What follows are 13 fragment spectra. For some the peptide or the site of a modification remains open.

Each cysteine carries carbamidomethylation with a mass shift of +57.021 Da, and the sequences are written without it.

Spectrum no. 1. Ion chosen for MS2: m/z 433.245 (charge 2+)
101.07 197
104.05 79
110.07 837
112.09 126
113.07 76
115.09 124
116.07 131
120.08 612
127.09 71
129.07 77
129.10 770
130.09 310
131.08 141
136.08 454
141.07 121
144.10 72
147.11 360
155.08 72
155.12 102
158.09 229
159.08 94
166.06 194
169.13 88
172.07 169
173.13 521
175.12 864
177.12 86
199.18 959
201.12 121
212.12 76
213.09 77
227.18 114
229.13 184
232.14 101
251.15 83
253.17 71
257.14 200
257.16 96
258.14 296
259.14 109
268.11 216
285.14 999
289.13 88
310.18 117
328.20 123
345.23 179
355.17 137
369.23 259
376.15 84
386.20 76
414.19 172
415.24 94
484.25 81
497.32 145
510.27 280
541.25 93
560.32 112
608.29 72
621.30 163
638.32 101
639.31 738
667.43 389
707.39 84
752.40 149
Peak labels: 112.09 imm. R-NH3, 136.08 imm. Y, 158.09 y1-NH3, 175.12 y1, 199.18 a2, 227.18 b2, 229.13 y2-NH3, 510.27 y4, 621.30 y5-H2O, 639.31 y5, 752.40 y6
Candidates, best first: {"LIETYAR": "fairly high, 90%"}
Modified residues: none | Elemental formula: C39H64N10O12 | Bond coverage: 4 of 6 | Protein match: Calcium-transporting ATPase (nca-2, Q1K6I5) | Protein's organism: Neurospora crassa | Observed mass: 864.475 Da | Residues the ladder does not order: T4-A6

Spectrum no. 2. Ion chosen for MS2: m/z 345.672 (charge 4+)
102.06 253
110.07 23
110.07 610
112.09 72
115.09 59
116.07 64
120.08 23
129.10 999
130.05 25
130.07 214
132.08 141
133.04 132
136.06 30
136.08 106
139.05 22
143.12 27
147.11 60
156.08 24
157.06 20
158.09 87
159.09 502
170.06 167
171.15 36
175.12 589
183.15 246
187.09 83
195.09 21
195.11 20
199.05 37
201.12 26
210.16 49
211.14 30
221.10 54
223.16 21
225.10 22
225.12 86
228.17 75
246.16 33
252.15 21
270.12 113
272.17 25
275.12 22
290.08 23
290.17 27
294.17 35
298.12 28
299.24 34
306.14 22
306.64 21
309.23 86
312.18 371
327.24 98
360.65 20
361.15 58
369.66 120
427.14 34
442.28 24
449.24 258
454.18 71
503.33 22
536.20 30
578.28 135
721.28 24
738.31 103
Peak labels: 102.06 imm. E, 110.07 imm. H, 112.09 imm. R-NH3, 133.04 imm. C(cam), 158.09 y1-NH3, 159.09 imm. W, 175.12 y1, 210.16 b2-H2O, 211.14 b2-NH3, 225.12 y3^2, 228.17 b2, 275.12 int HH, 290.08 int CE, 294.17 y2-H2O, 299.24 a3, 309.23 b3-H2O, 312.18 y2, 327.24 b3, 360.65 y5-H2O^2, 361.15 y5-NH3^2, 369.66 y5^2, 427.14 int CEH, 449.24 y3, 454.18 y6-NH3^2, 578.28 y4, 721.28 y5-NH3, 738.31 y5
Candidates, best first: {"KVVEWCEHHR": "high, 99%"}
Modified residues: only the fixed ones | Elemental formula: C60H90N20O16S | Bond coverage: 7 of 9 | Protein match: E3 ubiquitin ligase complex SCF subunit scon-3 (scon-3, Q8NK13) | Protein's organism: Neurospora crassa | Observed mass: 1378.659 Da | Residues the ladder does not order: K1-V2, E4-W5

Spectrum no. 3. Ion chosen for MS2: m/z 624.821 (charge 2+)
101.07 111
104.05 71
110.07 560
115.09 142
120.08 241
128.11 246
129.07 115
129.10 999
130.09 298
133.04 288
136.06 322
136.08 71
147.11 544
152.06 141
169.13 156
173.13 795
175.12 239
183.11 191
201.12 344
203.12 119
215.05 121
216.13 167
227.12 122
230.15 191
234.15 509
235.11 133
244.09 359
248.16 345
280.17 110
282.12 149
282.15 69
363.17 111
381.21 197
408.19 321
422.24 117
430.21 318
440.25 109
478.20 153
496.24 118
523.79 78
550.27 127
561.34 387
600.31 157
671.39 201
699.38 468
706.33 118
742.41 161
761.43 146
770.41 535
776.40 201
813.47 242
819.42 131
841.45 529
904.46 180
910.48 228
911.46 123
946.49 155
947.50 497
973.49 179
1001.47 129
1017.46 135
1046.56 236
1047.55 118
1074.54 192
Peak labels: 129.10 y1-H2O, 130.09 y1-NH3, 133.04 imm. C(cam), 147.11 y1, 227.12 b2-NH3, 230.15 y2-H2O, 248.16 y2, 408.19 y3, 430.21 b4, 550.27 y5, 600.31 b6, 671.39 a7, 699.38 b7, 770.41 b8, 841.45 b9, 973.49 a10, 1001.47 b10
Candidates, best first: {"SRADLGVAACTK": "high, 99%"}
Modified residues: only the fixed ones | Elemental formula: C50H89N17O18S | Bond coverage: 7 of 11 | Protein match: H/ACA ribonucleoprotein complex subunit 2 (NCU08951, Q1K6L4) | Protein's organism: Neurospora crassa | Observed mass: 1247.627 Da | Residues the ladder does not order: S1-D4, L5-G6

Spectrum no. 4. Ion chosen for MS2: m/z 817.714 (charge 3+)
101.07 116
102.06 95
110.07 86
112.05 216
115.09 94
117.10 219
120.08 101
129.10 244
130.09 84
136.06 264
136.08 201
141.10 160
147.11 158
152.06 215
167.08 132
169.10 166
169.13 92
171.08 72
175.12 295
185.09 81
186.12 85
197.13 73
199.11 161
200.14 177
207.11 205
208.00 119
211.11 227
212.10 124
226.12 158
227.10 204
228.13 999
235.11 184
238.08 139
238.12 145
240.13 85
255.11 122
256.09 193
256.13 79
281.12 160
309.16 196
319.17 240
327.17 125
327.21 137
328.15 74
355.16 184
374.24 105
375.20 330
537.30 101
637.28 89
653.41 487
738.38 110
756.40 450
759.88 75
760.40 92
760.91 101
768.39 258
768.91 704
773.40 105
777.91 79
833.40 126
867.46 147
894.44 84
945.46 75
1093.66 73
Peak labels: 101.07 imm. Q, 102.06 imm. E, 120.08 imm. F, 175.12 y1, 200.14 a2, 211.11 b2-NH3, 228.13 b2, 238.12 int SPA-H2O, 240.13 int PAA, 256.13 int SPA, 319.17 y3, 327.17 int SPAA, 328.15 int PET, 355.16 int PAAD, 375.20 b3, 756.40 y7
Candidates, best first: {"VQFAPETSPAADGVASS[+79.9663]PPKDGSR": "low, 60%", "VQFAPETSPAADGVAS[+79.9663]SPPKDGSR": "very low, 15%", "VQFAPETS[+79.9663]PAADGVASSPPKDGSR": "very low, 15%"}
The doubt is over which residue is modified.
Protein match: LIM domain-containing protein (NCU09812, Q7SDI9) | Protein's organism: Neurospora crassa | Observed mass: 2450.120 Da

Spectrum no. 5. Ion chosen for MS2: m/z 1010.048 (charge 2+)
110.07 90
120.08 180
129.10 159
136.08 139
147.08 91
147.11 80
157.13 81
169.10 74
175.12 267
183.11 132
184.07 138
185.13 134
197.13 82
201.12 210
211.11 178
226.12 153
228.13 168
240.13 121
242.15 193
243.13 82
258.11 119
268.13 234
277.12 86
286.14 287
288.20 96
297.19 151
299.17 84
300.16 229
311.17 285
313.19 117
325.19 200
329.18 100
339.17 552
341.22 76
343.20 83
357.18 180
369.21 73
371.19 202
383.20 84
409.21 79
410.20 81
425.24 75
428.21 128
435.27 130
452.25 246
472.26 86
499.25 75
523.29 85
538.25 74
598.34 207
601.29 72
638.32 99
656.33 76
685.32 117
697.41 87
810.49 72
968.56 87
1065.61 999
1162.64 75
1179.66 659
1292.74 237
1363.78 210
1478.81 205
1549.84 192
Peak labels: 120.08 imm. F, 136.08 imm. Y, 157.13 int AL-CO, 175.12 y1, 185.13 int AL, 201.12 a2, 211.11 b2-H2O, 228.13 int IN, 242.15 int GAL, 258.11 int ADA, 268.13 b3-H2O, 286.14 b3, 288.20 y2, 299.17 int AIN, 300.16 int LAD, 313.19 int GALA, 325.19 int INP, 329.18 a4, 339.17 b4-H2O, 341.22 int VGAL, 357.18 b4, 369.21 int PGTL, 371.19 int ALAD, 435.27 y3, 452.25 b5-H2O, 523.29 b6-H2O, 598.34 y4, 638.32 b7-H2O, 656.33 b7, 697.41 y5, 810.49 y6, 968.56 y8, 1065.61 y9, 1162.64 y10-NH3, 1179.66 y10, 1292.74 y11, 1363.78 y12, 1478.81 y13, 1549.84 y14
Candidates, best first: {"EVGALADAINPGTLVYFIR": "high, 99%"}
Modified residues: none | Elemental formula: C93H147N23O27 | Bond coverage: 15 of 18 | Protein match: Palmitoyl-protein thioesterase 1 (NCU06530, Q7S897) | Protein's organism: Neurospora crassa | Observed mass: 2018.081 Da | Residues the ladder does not order: E1-G3, G12-T13

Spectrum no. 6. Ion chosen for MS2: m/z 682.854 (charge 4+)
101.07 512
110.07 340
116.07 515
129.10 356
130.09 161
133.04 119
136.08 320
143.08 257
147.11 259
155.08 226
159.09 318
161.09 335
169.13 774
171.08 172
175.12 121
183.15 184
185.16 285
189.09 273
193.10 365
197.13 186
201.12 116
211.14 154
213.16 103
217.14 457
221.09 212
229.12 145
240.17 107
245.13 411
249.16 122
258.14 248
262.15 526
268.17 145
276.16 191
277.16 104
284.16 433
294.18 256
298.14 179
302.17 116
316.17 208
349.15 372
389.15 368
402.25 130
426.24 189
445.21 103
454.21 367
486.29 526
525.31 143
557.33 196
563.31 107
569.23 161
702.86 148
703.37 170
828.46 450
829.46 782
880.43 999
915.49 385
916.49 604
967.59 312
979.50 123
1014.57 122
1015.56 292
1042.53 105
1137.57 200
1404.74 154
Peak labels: 101.07 imm. Q, 110.07 imm. H, 129.10 y1-H2O, 130.09 y1-NH3, 147.11 y1, 159.09 imm. W, 161.09 a2, 171.08 b2-H2O, 189.09 b2, 258.14 y2-H2O, 268.17 int VAP, 276.16 y2, 284.16 b3-H2O, 302.17 b3, 389.15 int DSW, 486.29 y4, 557.33 y5, 967.59 y9
Candidates, best first: {"STLVDSWDPEKQHHTPLTVAPIEK": "fairly high, 90%"}
Modified residues: none | Elemental formula: C122H190N32O39 | Bond coverage: 7 of 23 | Protein match: Oxysterol binding protein (NCU08578, Q7S021) | Protein's organism: Neurospora crassa | Observed mass: 2727.387 Da | Residues the ladder does not order: S1-T2, V4-T15, P16-V19, P21-I22

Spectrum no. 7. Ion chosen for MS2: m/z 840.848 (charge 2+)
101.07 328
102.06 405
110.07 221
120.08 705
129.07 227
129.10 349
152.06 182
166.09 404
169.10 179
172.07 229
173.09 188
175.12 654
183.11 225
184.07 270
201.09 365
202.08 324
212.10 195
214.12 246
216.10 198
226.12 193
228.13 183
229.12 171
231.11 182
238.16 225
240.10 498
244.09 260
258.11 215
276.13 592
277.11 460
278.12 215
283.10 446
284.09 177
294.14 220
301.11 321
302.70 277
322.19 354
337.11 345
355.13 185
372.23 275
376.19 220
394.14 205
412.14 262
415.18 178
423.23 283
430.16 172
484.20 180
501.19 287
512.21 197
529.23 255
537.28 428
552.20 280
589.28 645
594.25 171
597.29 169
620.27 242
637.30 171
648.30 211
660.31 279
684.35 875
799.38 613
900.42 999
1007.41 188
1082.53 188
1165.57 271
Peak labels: 101.07 imm. Q, 120.08 imm. F, 175.12 y1, 258.11 a3, 322.19 y2, 423.23 y3, 537.28 y4, 684.35 y5, 799.38 y6, 900.42 y7, 1082.53 y9-H3PO4
Candidates, best first: {"[-17.0265]-QSSNTS[+79.9663]LTDFNTFR": "fairly high, 95%"}
Modified residues: cyclisation to pyroglutamate on the N-terminus and phosphorylation on S6 | Elemental formula: C68H102N19O29P | Bond coverage: 7 of 13 | Protein match: non-specific serine/threonine protein kinase (stk-10, V5IQP2) | Protein's organism: Neurospora crassa | Observed mass: 1679.681 Da | Residues the ladder does not order: Q1-L7

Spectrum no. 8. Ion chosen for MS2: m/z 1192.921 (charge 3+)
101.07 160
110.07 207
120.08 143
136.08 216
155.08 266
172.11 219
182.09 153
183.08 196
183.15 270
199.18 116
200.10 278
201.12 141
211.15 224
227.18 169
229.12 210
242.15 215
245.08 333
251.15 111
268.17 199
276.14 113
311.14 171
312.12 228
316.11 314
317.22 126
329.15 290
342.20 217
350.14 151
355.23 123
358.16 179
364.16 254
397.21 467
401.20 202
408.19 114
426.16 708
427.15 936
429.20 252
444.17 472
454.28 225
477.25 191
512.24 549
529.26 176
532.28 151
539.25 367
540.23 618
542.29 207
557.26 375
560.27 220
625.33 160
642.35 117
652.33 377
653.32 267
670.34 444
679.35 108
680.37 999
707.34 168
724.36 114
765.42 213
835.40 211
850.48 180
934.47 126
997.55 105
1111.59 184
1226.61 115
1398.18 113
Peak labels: 101.07 a1, 110.07 imm. H, 120.08 imm. F, 136.08 imm. Y, 172.11 a2, 182.09 b2-H2O, 183.08 b2-NH3, 183.15 int IP-CO, 199.18 int IL-CO, 200.10 b2, 201.12 int DI-CO, 211.15 int IP, 227.18 int IL, 229.12 int DI, 245.08 int ED, 251.15 int HI, 268.17 int PLG, 276.14 int FQ, 311.14 b3-H2O, 312.12 b3-NH3, 316.11 int AED, 317.22 y3, 329.15 b3, 342.20 int DIL, 350.14 int GEY, 358.16 int EDI, 364.16 int PEH, 397.21 int PLGE, 426.16 b4-H2O, 427.15 b4-NH3, 429.20 int AEDI, 444.17 b4, 454.28 y4, 477.25 int LPEH, 529.26 a5, 539.25 b5-H2O, 540.23 b5-NH3, 557.26 b5, 560.27 int PLGEY, 642.35 a6, 652.33 b6-H2O, 670.34 b6, 680.37 y6, 707.34 int PLGEYF, 765.42 b7-H2O, 850.48 y8, 997.55 y9, 1111.59 y10, 1226.61 y11
Candidates, best first: {"QAEDILIPLGEYFQVQDDYLDNFGLPEHIGK": "fairly high, 90%"}
Modified residues: none | Elemental formula: C164H242N38O52 | Bond coverage: 12 of 30 | Protein match: Farnesyl pyrophosphate synthase (fpp, Q92250) | Protein's organism: Neurospora crassa | Observed mass: 3575.741 Da | Residues the ladder does not order: Q1-A2, I7-L20, G24-L25, P26-E27, I29-K31

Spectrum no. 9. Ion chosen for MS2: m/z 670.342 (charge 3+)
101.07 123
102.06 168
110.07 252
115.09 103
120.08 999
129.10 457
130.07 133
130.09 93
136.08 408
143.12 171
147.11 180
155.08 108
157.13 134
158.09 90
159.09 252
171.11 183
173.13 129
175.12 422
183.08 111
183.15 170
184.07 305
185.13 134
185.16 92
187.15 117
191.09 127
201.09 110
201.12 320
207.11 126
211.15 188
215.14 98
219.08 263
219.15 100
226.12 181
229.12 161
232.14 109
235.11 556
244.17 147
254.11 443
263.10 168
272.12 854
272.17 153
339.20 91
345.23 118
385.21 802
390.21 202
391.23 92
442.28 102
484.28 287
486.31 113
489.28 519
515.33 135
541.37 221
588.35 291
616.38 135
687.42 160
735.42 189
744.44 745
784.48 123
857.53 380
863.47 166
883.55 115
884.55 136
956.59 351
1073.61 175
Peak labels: 101.07 imm. Q, 102.06 imm. E, 120.08 imm. F, 158.09 y1-NH3, 159.09 imm. W, 175.12 y1, 235.11 a2, 263.10 b2, 339.20 int PLGA, 390.21 y3, 489.28 y4, 588.35 y5, 735.42 y6, 863.47 y8, 1073.61 y10
Candidates, best first: {"DFEWEKTPLGAFVVSQR": "high, 99%"}
Modified residues: none | Elemental formula: C93H137N23O27 | Bond coverage: 8 of 16 | Protein match: Ribosome assembly protein Noc2 (NCU02066, Q7SEZ7) | Protein's organism: Neurospora crassa | Observed mass: 2008.004 Da | Residues the ladder does not order: D1-F2, E3-T7, P8-L9, G10-A11, S15-Q16

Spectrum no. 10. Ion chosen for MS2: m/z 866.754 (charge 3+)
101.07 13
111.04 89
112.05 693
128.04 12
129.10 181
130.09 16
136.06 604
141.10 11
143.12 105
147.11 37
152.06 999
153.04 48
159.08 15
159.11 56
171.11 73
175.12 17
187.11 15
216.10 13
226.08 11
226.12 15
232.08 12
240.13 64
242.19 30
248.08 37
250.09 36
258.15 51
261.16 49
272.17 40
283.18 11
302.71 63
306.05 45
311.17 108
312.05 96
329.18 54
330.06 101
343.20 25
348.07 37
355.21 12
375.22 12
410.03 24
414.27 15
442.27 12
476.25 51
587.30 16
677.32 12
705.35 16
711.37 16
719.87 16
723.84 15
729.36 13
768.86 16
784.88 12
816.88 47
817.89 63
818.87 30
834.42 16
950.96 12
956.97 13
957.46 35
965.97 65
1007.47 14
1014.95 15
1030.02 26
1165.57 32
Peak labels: 101.07 imm. Q, 129.10 y1-H2O, 130.09 y1-NH3, 143.12 a2, 147.11 y1, 171.11 b2, 240.13 b3-H2O, 258.15 b3, 261.16 y2, 311.17 b4-H2O, 329.18 b4, 414.27 a5, 442.27 b5, 476.25 y4, 705.35 y6, 965.97 y19-H3PO4^2, 1007.47 y9, 1014.95 y19^2, 1030.02 y20-H3PO4^2
Candidates, best first: {"AVSALKPTRPSSSAS[+79.9663]ASSQTQSQNK": "low, 40%", "AVSALKPTRPSSS[+79.9663]ASASSQTQSQNK": "very low, 15%", "AVSALKPTRPSSSASAS[+79.9663]SQTQSQNK": "very low, 10%", "AVSALKPTRPSS[+79.9663]SASASSQTQSQNK": "very low, 5%", "another sequence or form": "very low, 30%"}
The doubt is over which residue is modified.
Observed mass: 2597.240 Da

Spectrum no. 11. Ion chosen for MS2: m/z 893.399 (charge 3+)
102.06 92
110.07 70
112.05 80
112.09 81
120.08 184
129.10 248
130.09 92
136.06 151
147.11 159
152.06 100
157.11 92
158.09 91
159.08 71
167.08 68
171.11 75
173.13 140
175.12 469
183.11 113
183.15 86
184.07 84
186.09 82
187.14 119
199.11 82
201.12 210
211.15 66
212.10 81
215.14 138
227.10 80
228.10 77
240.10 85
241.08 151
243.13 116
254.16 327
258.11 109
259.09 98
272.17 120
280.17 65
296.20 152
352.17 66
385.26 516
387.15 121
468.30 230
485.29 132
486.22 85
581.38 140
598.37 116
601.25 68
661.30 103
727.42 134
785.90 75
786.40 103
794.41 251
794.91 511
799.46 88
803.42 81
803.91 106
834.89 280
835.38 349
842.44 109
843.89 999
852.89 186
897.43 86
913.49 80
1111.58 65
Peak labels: 102.06 imm. E, 112.09 imm. R-NH3, 157.11 y1-H2O, 158.09 y1-NH3, 173.13 a2, 175.12 y1, 183.11 b2-H2O, 201.12 b2, 296.20 b3-H2O, 385.26 y3, 468.30 y4-H3PO4, 581.38 y5-H3PO4, 799.46 y7-H3PO4, 897.43 y7, 913.49 y8-H3PO4, 1111.58 y10-H3PO4
Candidates, best first: {"VTIEESASSAVNGGS[+79.9663]PTNSMLT[+79.9663]PIR": "medium, 65%", "VTIEES[+79.9663]ASSAVNGGSPTNSMLT[+79.9663]PIR": "very low, 10%", "VTIEESAS[+79.9663]SAVNGGSPTNSMLT[+79.9663]PIR": "very low, 5%", "another sequence or form": "very low, 20%"}
The doubt is over which residue is modified.
Protein match: Mevalonate kinase (NCU03633, Q1K7Q1) | Protein's organism: Neurospora crassa | Observed mass: 2677.175 Da

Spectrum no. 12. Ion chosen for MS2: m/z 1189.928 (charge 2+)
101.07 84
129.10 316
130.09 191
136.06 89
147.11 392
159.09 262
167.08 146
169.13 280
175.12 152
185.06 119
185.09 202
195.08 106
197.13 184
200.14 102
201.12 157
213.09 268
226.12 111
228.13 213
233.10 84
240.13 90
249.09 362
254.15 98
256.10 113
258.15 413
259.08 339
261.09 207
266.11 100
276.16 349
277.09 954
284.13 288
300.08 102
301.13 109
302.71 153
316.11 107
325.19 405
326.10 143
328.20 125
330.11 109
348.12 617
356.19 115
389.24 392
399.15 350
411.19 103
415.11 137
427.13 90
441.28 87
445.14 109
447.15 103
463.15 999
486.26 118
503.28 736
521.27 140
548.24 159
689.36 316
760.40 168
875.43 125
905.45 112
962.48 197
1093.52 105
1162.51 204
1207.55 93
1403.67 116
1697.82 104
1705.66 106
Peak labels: 129.10 y1-H2O, 130.09 y1-NH3, 147.11 y1, 159.09 imm. W, 200.14 int NL-CO, 213.09 b2-CH4SO, 228.13 int NL, 249.09 a2, 258.15 y2-H2O, 259.08 b2-H2O, 276.16 y2, 277.09 b2, 284.13 b3-CH4SO, 301.13 int WN, 316.11 int EAD, 330.11 b3-H2O, 348.12 b3, 389.24 y3, 399.15 b4-CH4SO, 445.14 b4-H2O, 463.15 b4, 486.26 y4-NH3, 503.28 y4, 689.36 y5, 760.40 y6, 875.43 y7, 1162.51 y10, 1705.66 y15-H3PO4
Candidates, best first: {"M[+15.9949]EADIDS[+79.9663]DDEGDDDAWNLEK": "high, 99%"}
Modified residues: oxidation on M1 and phosphorylation on S7 | Elemental formula: C92H136N23O47PS | Bond coverage: 11 of 19 | Protein match: Zinc finger containing protein (NCU01795, Q1K552) | Protein's organism: Neurospora crassa | Observed mass: 2377.841 Da | Residues the ladder does not order: M1-E2, I5-E10, G11-D13

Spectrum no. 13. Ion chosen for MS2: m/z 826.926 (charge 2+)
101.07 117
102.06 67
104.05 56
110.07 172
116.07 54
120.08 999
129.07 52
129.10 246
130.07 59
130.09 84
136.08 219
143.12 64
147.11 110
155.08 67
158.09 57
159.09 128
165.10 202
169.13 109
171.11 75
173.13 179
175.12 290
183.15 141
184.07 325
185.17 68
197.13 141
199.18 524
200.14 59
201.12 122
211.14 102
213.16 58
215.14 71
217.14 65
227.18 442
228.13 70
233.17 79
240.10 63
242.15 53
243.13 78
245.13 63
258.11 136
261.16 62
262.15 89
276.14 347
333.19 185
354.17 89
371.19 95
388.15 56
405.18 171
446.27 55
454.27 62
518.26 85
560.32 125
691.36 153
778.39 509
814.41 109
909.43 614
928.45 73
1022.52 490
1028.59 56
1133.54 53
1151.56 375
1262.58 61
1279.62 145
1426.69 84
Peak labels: 101.07 imm. Q, 102.06 imm. E, 104.05 imm. M, 120.08 imm. F, 158.09 y1-NH3, 175.12 y1, 199.18 a2, 200.14 int NI-CO, 215.14 int EL-CO, 227.18 b2, 228.13 int NI, 233.17 int LF-CO, 240.10 int QE-H2O, 243.13 int EL, 258.11 int QE, 261.16 int LF, 262.15 y2, 276.14 int FQ, 333.19 y3, 371.19 int QEL, 405.18 int FQE, 446.27 y4, 518.26 int LFQE, 560.32 y5, 691.36 y6, 778.39 y7, 909.43 y8, 1022.52 y9, 1133.54 y10-H2O, 1151.56 y10, 1279.62 y11, 1426.69 y12
Candidates, best first: {"LLFQELMSMNIASR": "high, 99%"}
Modified residues: none | Elemental formula: C72H121N19O21S2 | Bond coverage: 12 of 13 | Protein match: DNA-directed RNA polymerase subunit beta (NCU05120, Q7RYF4) | Protein's organism: Neurospora crassa | Observed mass: 1651.837 Da | Residues the ladder does not order: none

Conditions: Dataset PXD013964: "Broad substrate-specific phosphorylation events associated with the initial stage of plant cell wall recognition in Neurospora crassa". Organism(s): Neurospora crassa. Protease used: trypsin. Spectra from Q Exactive.